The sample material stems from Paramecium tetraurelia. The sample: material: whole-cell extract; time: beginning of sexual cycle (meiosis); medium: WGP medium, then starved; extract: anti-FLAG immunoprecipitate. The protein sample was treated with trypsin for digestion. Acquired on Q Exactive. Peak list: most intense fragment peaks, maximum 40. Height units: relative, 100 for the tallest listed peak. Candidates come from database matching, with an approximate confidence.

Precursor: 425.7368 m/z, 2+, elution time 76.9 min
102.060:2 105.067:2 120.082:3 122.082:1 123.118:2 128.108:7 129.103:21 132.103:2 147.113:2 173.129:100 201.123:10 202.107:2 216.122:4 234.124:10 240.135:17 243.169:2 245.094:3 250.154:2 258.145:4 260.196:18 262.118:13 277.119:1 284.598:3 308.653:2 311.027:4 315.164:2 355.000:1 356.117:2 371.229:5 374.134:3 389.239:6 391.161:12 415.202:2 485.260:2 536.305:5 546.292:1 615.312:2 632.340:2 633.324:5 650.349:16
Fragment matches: y1 +K = 147.11; y2 +I = 260.20; y3 +E = 389.24; y4 +F = 536.31; y5 +N = 650.35; b2 +SL = 201.12; b3 +N = 315.16; y1-H2O = 129.10; y2-NH3 = 243.17; y3-H2O = 371.23; y5-H2O = 632.34; y5-NH3 = 633.32; a2 = 173.13; internal NF-CO = 234.12; internal NF = 262.12; internal FE = 277.12; internal NFE = 391.16; imm(F) = 120.08
Ranking: {"SLNFEIK": "99%"}
Elemental formula: C39H63N9O12; Calculated mass: 849.4596 Da; Share of listed intensity explained: 78%; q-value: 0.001; Organism: Paramecium tetraurelia; Stretches of unproven order: S1-L2